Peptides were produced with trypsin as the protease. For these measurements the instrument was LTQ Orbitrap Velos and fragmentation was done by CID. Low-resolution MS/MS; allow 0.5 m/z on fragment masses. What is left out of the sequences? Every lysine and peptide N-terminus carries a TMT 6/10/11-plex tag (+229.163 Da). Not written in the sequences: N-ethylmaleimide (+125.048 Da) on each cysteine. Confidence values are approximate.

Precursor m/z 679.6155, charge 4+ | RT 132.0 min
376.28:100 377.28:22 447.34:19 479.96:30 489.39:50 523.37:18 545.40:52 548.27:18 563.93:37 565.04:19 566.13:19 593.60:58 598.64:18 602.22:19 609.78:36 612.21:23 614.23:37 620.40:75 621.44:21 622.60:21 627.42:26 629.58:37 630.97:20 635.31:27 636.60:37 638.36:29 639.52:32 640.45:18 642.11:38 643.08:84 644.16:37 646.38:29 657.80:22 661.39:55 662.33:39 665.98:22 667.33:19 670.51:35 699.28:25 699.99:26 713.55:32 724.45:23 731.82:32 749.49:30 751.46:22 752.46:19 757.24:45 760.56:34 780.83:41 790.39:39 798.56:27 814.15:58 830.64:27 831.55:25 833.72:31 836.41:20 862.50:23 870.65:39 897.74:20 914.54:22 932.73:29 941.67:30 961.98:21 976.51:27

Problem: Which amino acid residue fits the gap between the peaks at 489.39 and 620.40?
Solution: Taking the difference yields 131.01, in agreement with methionine (M), residue mass 131.04.

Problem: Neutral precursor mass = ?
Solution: M = (m/z − 1.00728) × 4 = 2714.433 Da.

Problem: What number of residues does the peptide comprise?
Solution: The peptide is 21 residues long.

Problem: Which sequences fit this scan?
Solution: LSATSTWLEDEGFGATTVMLK [99%]

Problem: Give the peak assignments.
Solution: y1 at 376.28 | y3 at 620.40 | y13 2+ at 814.15 | y2 at 489.39 | y14 2+ at 870.65 | b6 at 790.39 | b12 2+ at 760.56 | b11 2+ at 731.82 | y12 2+ at 749.49 | b7 at 976.51 | y10 2+ at 627.42 | b14 2+ at 862.50 | y1 iso1 at 377.28 | y3 iso1 at 621.44 | b10 2+ at 667.33 | b4 at 602.22

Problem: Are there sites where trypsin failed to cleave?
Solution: None present.

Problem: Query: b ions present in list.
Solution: b4, b6, b7, b10, b11, b12 and b14.

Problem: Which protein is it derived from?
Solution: Hypoxia up-regulated protein 1 (Hyou1, Q9JKR6), residues 775 to 795.

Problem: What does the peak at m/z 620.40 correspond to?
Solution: m/z: 620.40 | Ion: y3 | Description: the last 3 residues (MLK), charge 1+